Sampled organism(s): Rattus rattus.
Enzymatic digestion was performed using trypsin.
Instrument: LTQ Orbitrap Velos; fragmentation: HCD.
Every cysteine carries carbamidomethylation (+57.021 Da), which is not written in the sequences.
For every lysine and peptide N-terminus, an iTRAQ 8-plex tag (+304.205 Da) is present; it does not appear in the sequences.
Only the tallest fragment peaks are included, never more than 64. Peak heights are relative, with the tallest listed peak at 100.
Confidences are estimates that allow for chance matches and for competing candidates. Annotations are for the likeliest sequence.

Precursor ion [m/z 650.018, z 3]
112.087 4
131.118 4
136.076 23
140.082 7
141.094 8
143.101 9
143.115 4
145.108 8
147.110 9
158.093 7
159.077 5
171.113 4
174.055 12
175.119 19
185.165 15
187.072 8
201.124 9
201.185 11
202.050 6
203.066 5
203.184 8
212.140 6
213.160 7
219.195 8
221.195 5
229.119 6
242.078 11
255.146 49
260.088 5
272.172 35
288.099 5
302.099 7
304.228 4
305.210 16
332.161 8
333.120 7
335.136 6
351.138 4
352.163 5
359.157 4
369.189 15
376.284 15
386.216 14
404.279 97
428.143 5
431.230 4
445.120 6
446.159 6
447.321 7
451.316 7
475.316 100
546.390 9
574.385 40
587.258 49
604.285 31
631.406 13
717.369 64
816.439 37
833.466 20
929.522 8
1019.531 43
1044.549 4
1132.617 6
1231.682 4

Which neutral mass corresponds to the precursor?
1947.032 Da, which is the difference m/z − 1.00728 multiplied by 3.

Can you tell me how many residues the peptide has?
The peptide has 15 residues.

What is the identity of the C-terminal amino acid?
R, that is, arginine.

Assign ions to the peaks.
112.087 imm(R-NH3)
143.115 AV-CO internal
158.093 y1-NH3
159.077 DA-CO internal
171.113 AV internal
175.119 y1
185.165 LV-CO internal
187.072 DA internal
201.124 DL-CO internal
203.066 SD internal
213.160 LV internal
229.119 DL internal
242.078 GSD-H2O internal
255.146 y2-NH3
260.088 GSD internal
272.172 y2
302.099 DAD internal
305.210 tag ion
332.161 IW(+31.99) internal
333.120 W(+31.99)N internal
359.157 VGSD internal
369.189 y3-NH3
376.284 a1
386.216 y3
404.279 b1
431.230 VIW(+31.99) internal
447.321 a2
475.316 b2
546.390 a3
574.385 b3
587.258 y4-NH3
604.285 y4
631.406 b4
717.369 y5
816.439 y6
833.466 b6
929.522 y7
1019.531 b8
1044.549 y8
1132.617 b9
1231.682 b10

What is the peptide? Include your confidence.
VAVGSDADLVIW(+31.99)NPR
Assignment confidence: 90%
Alternatives: nothing close

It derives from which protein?
Dihydropyrimidinase-related protein 4 (Dpysl4, Q62951, Rattus norvegicus), residues 393 to 407.

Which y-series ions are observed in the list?
y1, y2, y3, y4, y5, y6, y7 and y8.

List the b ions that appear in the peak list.
b1, b2, b3, b4, b6, b8, b9 and b10.